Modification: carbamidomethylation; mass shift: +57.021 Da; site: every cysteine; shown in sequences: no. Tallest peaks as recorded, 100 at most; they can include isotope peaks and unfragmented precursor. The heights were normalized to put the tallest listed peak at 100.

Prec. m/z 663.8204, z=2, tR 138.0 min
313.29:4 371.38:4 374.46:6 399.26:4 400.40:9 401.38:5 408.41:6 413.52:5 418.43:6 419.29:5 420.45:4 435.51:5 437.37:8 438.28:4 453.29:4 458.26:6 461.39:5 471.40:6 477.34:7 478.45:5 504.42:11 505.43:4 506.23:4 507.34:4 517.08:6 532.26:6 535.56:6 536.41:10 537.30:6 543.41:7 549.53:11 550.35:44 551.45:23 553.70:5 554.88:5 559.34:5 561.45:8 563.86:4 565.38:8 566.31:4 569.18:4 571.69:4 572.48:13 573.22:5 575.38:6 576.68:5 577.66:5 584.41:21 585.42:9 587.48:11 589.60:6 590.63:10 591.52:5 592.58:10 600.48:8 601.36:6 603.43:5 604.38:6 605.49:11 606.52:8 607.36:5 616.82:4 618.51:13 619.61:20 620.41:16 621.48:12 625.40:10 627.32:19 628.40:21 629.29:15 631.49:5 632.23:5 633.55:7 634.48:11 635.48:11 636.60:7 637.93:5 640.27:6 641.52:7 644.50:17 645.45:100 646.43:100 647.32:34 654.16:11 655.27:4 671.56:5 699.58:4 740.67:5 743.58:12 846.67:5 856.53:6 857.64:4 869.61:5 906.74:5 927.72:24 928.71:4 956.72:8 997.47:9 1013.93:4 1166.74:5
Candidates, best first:
* NNAASEGVLASFF, probability 80%
Neutral mass: 1325.626 Da
What each peak is:
- 927.72: b10
- 584.41: y5
- 644.50: b7
- 743.58: b8
- 587.48: b6
- 585.42: y5 iso1
- 400.40: y3
- 956.72: y9
- 471.40: y4
- 856.53: b9
- 869.61: y8
- 740.67: y7
- 313.29: y2
- 371.38: b4
- 928.71: b10 iso1
- 857.64: b9 iso1

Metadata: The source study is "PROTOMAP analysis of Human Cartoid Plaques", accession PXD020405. The sample under study is from Homo sapiens. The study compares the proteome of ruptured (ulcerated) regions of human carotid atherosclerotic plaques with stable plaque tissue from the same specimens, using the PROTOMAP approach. 100 µg protein extract separated on 10% SDS-PAGE; each lane cut into 22 bands, in-gel trypsin digestion; label-free LC-MS/MS on LTQ or LTQ Orbitrap Velos. Recorded for this sample: material: carotid atherosclerotic plaque tissue; clinical group: carotid atherosclerosis; method: SDS-PAGE in-gel tryptic digest, label-free LC-MS/MS; fraction: gel band 11. Enzyme used for proteolysis: trypsin. MS2 fragmentation method: CID. Fragment masses are of low resolution, good to about 0.5 m/z.